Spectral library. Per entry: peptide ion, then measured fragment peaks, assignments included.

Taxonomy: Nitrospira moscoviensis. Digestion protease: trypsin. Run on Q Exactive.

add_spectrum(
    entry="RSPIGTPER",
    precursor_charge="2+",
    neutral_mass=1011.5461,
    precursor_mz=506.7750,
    peaks={
    72.081: 182,
    72.285: 186,
    74.061: (55, "immonium T"),
    84.045: (113, "immonium E-H2O"),
    84.081: 264,
    86.097: (188, "immonium L/I"),
    91.057: 78,
    101.071: 108,
    102.055: (62, "immonium E"),
    110.071: 124,
    112.087: (262, "immonium R-NH3"),
    115.086: 78,
    116.070: 55,
    129.102: 193,
    130.086: 60,
    136.075: 95,
    140.081: 100,
    147.112: 94,
    153.601: 46,
    157.096: 54,
    157.107: (194, "y1-H2O"),
    158.092: (139, "y1-NH3"),
    167.055: 55,
    169.132: 51,
    175.118: (999, "y1"),
    178.053: 45,
    183.149: 52,
    185.091: 51,
    186.086: 51,
    199.119: 128,
    209.102: 82,
    211.154: 113,
    227.115: (55, "b2-NH3"),
    228.182: 58,
    239.113: 62,
    244.140: (67, "b2"),
    253.090: 53,
    273.119: 50,
    336.802: 61,
    381.800: 54,
    384.186: (130, "y3-NH3"),
    395.099: 61,
    419.993: 98,
    420.988: 78,
    484.764: 145,
    489.253: 57,
    491.773: 54,
    497.775: (286, "parent-H2O(2+)"),
    498.267: (287, "parent-NH3(2+)"),
    559.283: (56, "y5"),
    568.318: 46,
    584.348: (47, "a6"),
    612.341: (115, "b6"),
    613.262: 82,
    725.396: 48,
    756.392: 119,
    769.413: (163, "y7"),
    804.436: 45,
    810.435: 73,
    837.447: 112,
    838.440: (193, "b8"),
    855.459: 56,
    856.449: (120, "y8"),
    985.323: 43
}
)
P(correct): 0.90

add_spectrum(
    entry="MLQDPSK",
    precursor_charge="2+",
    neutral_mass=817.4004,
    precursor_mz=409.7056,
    peaks={
    60.056: 48,
    61.011: 114,
    70.066: (416, "immonium P"),
    72.081: 479,
    74.061: 79,
    84.045: (86, "immonium Q-NH3"),
    84.081: (568, "immonium K-NH3"),
    86.097: (598, "immonium L/I"),
    96.939: 48,
    98.097: 52,
    101.071: (240, "immonium Q"),
    101.108: (51, "immonium K"),
    102.055: 50,
    104.053: (868, "immonium M"),
    106.049: 45,
    110.071: 95,
    112.087: 61,
    129.102: (750, "y1-H2O"),
    130.086: (247, "y1-NH3"),
    131.081: 47,
    141.102: 43,
    143.117: 219,
    147.112: (330, "y1"),
    155.117: 79,
    157.096: (97, "internal PS-CO"),
    157.133: 76,
    169.133: 59,
    172.115: 381,
    173.128: 64,
    175.118: 169,
    183.112: 62,
    185.091: (89, "internal PS"),
    186.123: 58,
    197.128: 46,
    203.102: 49,
    204.134: 209,
    208.108: 47,
    216.133: (56, "y2-H2O"),
    217.136: (999, "a2"),
    234.144: (221, "y2"),
    236.102: 65,
    243.594: 41,
    244.092: (151, "internal QD"),
    245.131: (93, "b2"),
    257.592: 41,
    293.129: 46,
    293.627: 63,
    313.186: (120, "y3-H2O"),
    320.828: 45,
    331.196: (960, "y3"),
    374.240: 50,
    414.145: 48,
    415.146: 66,
    416.142: 63,
    442.138: 60,
    443.141: 97,
    444.135: 84,
    446.221: (88, "y4"),
    532.243: 46,
    556.267: (66, "y5-H2O"),
    557.252: (119, "y5-NH3"),
    574.276: (111, "y5"),
    687.364: (103, "y6"),
    795.395: 49
}
)
P(correct): 0.99

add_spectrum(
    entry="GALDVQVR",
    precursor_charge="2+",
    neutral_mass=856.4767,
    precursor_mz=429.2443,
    peaks={
    60.045: 35,
    61.040: 56,
    70.066: 184,
    72.081: (232, "immonium V"),
    72.453: 31,
    72.457: 100,
    73.047: 44,
    74.061: 52,
    84.045: (98, "immonium Q-NH3"),
    84.081: 194,
    86.097: (999, "immonium L/I"),
    88.040: (34, "immonium D"),
    91.057: 277,
    98.984: 144,
    101.071: (178, "a2"),
    102.055: 70,
    110.071: 28,
    112.086: (47, "immonium R-NH3"),
    115.087: 34,
    116.070: 27,
    120.080: 44,
    127.086: 28,
    129.065: (84, "b2"),
    129.102: 267,
    130.086: 75,
    136.075: 178,
    143.117: 47,
    147.112: 130,
    149.045: 28,
    157.133: 111,
    158.092: (40, "y1-NH3"),
    159.091: 30,
    167.054: 185,
    171.076: 60,
    175.118: (213, "y1"),
    183.112: 45,
    185.128: 76,
    185.164: 30,
    187.144: 110,
    199.070: 39,
    201.123: 64,
    208.952: 64,
    213.086: 32,
    215.138: 39,
    227.065: 28,
    274.187: (36, "y2"),
    288.201: 27,
    315.204: 27,
    321.153: 26,
    338.180: 107,
    338.802: 56,
    341.017: 37,
    342.995: 44,
    359.027: 660,
    359.071: 35,
    402.244: (65, "y3"),
    406.682: 57,
    501.239: 80,
    501.311: (118, "y4"),
    575.307: 28,
    614.328: 34,
    616.339: (204, "y5"),
    674.370: 31,
    729.418: (30, "y6")
}
)
P(correct): 0.99

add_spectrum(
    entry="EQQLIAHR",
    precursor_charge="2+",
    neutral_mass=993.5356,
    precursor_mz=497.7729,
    peaks={
    69.750: 88,
    70.066: 935,
    72.081: 244,
    72.439: 427,
    73.276: 86,
    73.401: 86,
    74.061: 122,
    75.892: 85,
    84.040: 83,
    84.045: (410, "immonium E-H2O"),
    84.081: 712,
    86.097: (999, "immonium L/I"),
    86.101: 97,
    87.080: 98,
    88.269: 77,
    90.843: 81,
    95.242: 81,
    95.442: 88,
    101.071: (498, "immonium Q"),
    102.055: (270, "a1"),
    104.755: 96,
    107.315: 86,
    110.071: (787, "immonium H"),
    112.076: 95,
    112.087: (332, "immonium R-NH3"),
    115.087: 121,
    117.582: 109,
    129.065: 471,
    129.102: 736,
    130.086: 372,
    136.050: 108,
    136.075: 263,
    147.077: 121,
    147.112: 326,
    158.093: (113, "y1-NH3"),
    171.112: 184,
    173.128: 184,
    175.118: (848, "y1"),
    177.103: 125,
    195.076: 105,
    196.023: 99,
    209.032: 98,
    209.103: 101,
    212.102: 172,
    218.859: 82,
    223.108: 84,
    234.145: 107,
    240.096: (636, "b2-H2O"),
    244.165: 115,
    258.108: (183, "b2"),
    297.213: 89,
    312.178: (139, "y2"),
    351.066: 104,
    351.128: 237,
    360.716: (133, "y6-NH3(2+)"),
    368.154: (563, "b3-H2O"),
    383.213: (788, "y3"),
    433.702: 133,
    488.742: 118,
    555.360: 127,
    609.378: (357, "y5"),
    720.411: (124, "y6-NH3"),
    737.432: (403, "y6"),
    900.342: 94
}
)
P(correct): 0.98